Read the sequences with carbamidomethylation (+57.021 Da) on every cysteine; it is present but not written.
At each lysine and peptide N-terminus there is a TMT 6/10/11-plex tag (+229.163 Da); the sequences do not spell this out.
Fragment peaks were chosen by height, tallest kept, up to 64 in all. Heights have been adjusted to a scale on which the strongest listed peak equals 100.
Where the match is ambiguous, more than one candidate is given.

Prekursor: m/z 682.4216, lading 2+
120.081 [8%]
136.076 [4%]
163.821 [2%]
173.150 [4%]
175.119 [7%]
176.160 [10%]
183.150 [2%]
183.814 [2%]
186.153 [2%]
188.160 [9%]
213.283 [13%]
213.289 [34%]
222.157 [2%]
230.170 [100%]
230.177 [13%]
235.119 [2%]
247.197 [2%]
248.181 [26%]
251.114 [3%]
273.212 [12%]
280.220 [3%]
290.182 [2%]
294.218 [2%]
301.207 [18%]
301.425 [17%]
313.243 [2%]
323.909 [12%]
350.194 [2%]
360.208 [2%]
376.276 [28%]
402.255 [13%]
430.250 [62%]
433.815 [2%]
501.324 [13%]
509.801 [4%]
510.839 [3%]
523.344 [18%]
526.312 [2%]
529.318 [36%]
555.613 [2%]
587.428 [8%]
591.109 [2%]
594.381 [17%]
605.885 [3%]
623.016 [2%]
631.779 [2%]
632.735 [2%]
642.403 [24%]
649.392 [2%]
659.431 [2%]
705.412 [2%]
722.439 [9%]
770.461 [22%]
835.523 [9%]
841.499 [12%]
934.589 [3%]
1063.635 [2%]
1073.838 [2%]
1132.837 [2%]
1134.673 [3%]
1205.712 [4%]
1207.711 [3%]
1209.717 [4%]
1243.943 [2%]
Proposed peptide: AEVLQAFK, 0.99
Modifications: only the fixed ones
Monoisotopic mass: 1362.8277 Da
Mass error: +0.7 ppm
Share of listed intensity explained: 64%
Backbone bonds with an ion: 7 of 7
Source protein: Inositol 1,4,5-trisphosphate-gated calcium channel ITPR2 (Itpr2, Q9Z329)
Precursor neutral mass: 1362.829 Da
Stretches of unproven order: none
Identified fragments:
120.081 [8%] <imm(F)>
136.076 [4%] <?>
163.821 [2%] <?>
173.150 [4%] <?>
175.119 [7%] <?>
176.160 [10%] <?>
183.150 [2%] <?>
183.814 [2%] <?>
186.153 [2%] <?>
188.160 [9%] <?>
213.283 [13%] <?>
213.289 [34%] <?>
222.157 [2%] <?>
230.170 [100%] <whole tag>
230.177 [13%] <?>
235.119 [2%] <?>
247.197 [2%] <?>
248.181 [26%] <?>
251.114 [3%] <?>
273.212 [12%] <a1>
280.220 [3%] <?>
290.182 [2%] <?>
294.218 [2%] <?>
301.207 [18%] <b1>
301.425 [17%] <?>
313.243 [2%] <?>
323.909 [12%] <?>
350.194 [2%] <?>
360.208 [2%] <?>
376.276 [28%] <y1>
402.255 [13%] <a2>
430.250 [62%] <b2>
433.815 [2%] <?>
501.324 [13%] <a3>
509.801 [4%] <?>
510.839 [3%] <?>
523.344 [18%] <y2>
526.312 [2%] <?>
529.318 [36%] <b3>
555.613 [2%] <?>
587.428 [8%] <?>
591.109 [2%] <?>
594.381 [17%] <y3>
605.885 [3%] <?>
623.016 [2%] <?>
631.779 [2%] <?>
632.735 [2%] <?>
642.403 [24%] <b4>
649.392 [2%] <?>
659.431 [2%] <?>
705.412 [2%] <y4-NH3>
722.439 [9%] <y4>
770.461 [22%] <b5>
835.523 [9%] <y5>
841.499 [12%] <b6>
934.589 [3%] <y6>
1063.635 [2%] <y7>
1073.838 [2%] <?>
1132.837 [2%] <?>
1134.673 [3%] <?>
1205.712 [4%] <?>
1207.711 [3%] <?>
1209.717 [4%] <?>
1243.943 [2%] <?>

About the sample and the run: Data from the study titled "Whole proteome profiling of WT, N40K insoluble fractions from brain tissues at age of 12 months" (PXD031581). The sample was sourced from Mus musculus. Sample conditions: run type: fraction series; material: hippocampus; time: 12 months of age; extract: RIPA-insoluble fraction (8 M urea, 2% SDS); tmt mix: wild type and N40K transgenic; fraction: 28. Enzymatic digestion was performed using trypsin. Data were collected with HCD fragmentation on Q Exactive HF.